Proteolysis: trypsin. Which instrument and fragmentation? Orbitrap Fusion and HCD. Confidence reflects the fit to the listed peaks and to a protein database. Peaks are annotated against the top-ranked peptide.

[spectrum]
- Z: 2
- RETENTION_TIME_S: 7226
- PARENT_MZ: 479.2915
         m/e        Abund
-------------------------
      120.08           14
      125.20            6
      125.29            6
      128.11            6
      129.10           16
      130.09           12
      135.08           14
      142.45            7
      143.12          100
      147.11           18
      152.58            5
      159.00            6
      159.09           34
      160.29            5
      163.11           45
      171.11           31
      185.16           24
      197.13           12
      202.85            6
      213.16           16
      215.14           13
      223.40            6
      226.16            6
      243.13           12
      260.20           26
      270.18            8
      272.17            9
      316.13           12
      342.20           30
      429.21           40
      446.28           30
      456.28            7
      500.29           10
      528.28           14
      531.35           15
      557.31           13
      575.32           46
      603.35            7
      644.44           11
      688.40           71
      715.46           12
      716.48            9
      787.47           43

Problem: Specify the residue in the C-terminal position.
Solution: Lysine, i.e. K.

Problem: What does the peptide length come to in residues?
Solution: 8 amino acid residues.

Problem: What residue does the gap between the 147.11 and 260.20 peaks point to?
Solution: Gap of 113.09 observed, consistent with residue mass 113.08 for leucine or isoleucine (L/I).

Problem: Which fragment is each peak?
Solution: 147.11 (y1), 260.20 (y2), 446.28 (y3), 575.32 (y4), 688.40 (y5), 787.47 (y6), 171.11 (b2), 270.18 (b3), 129.10 (y1-18), 130.09 (y1-17), 557.31 (y4-18), 143.12 (a2), 185.16 (internal LV-28), 213.16 (internal LV), 215.14 (internal LE-28), 243.13 (internal LE), 316.13 (internal EW), 342.20 (internal VLE), 429.21 (internal LEW), 528.28 (internal VLEW), 159.09 (imm W)

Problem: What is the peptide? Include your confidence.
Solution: GLVLEWIK, 99%

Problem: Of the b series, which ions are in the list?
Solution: b2 and b3.

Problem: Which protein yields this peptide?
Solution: Phosphoserine aminotransferase (PSAT1, Q9Y617), residues 252 to 259.

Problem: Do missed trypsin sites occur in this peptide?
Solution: Zero.

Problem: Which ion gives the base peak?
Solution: m/z 143.12: a2, the first 2 residues (GL), charge 1+, minus CO.